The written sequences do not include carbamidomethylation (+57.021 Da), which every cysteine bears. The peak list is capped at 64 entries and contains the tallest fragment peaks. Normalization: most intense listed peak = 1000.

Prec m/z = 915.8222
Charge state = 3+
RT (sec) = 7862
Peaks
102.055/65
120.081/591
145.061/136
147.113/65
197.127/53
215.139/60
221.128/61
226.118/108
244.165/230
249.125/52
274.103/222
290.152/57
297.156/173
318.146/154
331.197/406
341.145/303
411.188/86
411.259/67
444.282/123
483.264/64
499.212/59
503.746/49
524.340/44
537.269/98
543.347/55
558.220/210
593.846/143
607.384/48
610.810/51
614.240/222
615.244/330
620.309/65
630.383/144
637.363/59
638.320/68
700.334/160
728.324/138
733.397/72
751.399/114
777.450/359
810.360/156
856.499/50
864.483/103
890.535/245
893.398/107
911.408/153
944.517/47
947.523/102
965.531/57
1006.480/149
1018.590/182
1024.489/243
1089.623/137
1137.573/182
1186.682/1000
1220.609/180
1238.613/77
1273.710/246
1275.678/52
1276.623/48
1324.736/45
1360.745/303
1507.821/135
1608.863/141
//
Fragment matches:
147.113 → y1
244.165 → y2
331.197 → y3
444.282 → y4
543.347 → y5
630.383 → y6
777.450 → y7
890.535 → y8
1018.590 → y9
1089.623 → y10
1186.682 → y11
593.846 → y11 2+
1273.710 → y12
637.363 → y12 2+
1360.745 → y13
1507.821 → y14
1608.863 → y15
145.061 → b2
274.103 → b3
499.212 → b5
614.240 → b6
810.360 → b8
911.408 → b9
1024.489 → b10
1137.573 → b11
1238.613 → b12
893.398 → b9-H2O
1006.480 → b10-H2O
1220.609 → b12-H2O
197.127 → internal PV
215.139 → internal TI
221.128 → internal TF-CO
226.118 → internal PQ
249.125 → internal TF
297.156 → internal PAQ
341.145 → internal PQD
411.259 → internal PVTI
524.340 → internal PVTIL
537.269 → internal PQDPV
102.055 → Imm-E
120.081 → Imm-F
Peptide call: SGEPQDPVTILTFSSPAQLFSVISPK (confidence 0.90)
Formula: C125H197N29O40; Calculated monoisotopic mass: 2744.4273 Da; Intensity explained: 78%; Backbone bonds with an ion: 22 of 25; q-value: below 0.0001; Precursor neutral mass: 2744.445 Da; Residues the ladder does not order: S1-G2, P4-Q5, P7-V8

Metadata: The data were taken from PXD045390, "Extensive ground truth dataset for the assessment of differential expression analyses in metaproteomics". Digest: trypsin. MS/MS on Orbitrap Exploris 480, fragmentation by HCD.